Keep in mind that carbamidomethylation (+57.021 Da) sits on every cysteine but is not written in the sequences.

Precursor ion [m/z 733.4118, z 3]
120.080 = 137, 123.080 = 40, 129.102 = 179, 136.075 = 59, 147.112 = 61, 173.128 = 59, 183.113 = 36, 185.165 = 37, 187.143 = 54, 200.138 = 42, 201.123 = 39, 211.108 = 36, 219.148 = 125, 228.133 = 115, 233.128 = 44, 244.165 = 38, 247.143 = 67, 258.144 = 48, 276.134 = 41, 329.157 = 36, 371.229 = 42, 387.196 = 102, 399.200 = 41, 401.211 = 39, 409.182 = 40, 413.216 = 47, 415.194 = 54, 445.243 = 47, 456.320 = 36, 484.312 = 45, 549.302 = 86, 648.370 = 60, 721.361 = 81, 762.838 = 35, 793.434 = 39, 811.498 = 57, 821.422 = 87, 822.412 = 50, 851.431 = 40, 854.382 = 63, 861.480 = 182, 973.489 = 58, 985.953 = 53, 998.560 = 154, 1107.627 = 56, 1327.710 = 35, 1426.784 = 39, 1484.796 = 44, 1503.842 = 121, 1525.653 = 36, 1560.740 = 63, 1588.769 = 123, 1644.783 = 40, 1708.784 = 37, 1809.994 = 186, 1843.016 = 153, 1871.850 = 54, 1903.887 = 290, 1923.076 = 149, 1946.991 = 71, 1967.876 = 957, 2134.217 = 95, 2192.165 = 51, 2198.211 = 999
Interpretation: M(ox)KLGVQVVITDPEKLDQIR
ID confidence: probable, 90%
PTMs: oxidation on M1
Chemical formula: C96H168N26O30S
Theoretical neutral mass: 2197.2140 Da
Precursor error: -0.2 ppm
Intensity explained: 25%
Bond coverage: 5 of 18
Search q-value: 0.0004
Residues whose order the peaks leave open: M1-K2, G4-V7, I9-D11, P12-R19
Ion assignments:
998.560,y8
1327.710,y11
1426.784,y12
1809.994,y16
1923.076,y17
276.134,b2
2198.211,precursor

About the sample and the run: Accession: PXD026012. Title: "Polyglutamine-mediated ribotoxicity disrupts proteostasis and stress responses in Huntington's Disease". Species in the dataset: Homo sapiens and Mus musculus. Conditions of this sample: method: HCD, Orbitrap MS/MS peak list (MaxQuant). Proteins were digested with trypsin. Multiply charged fragments may be listed at their singly charged m/z, since the data were charge-deconvoluted.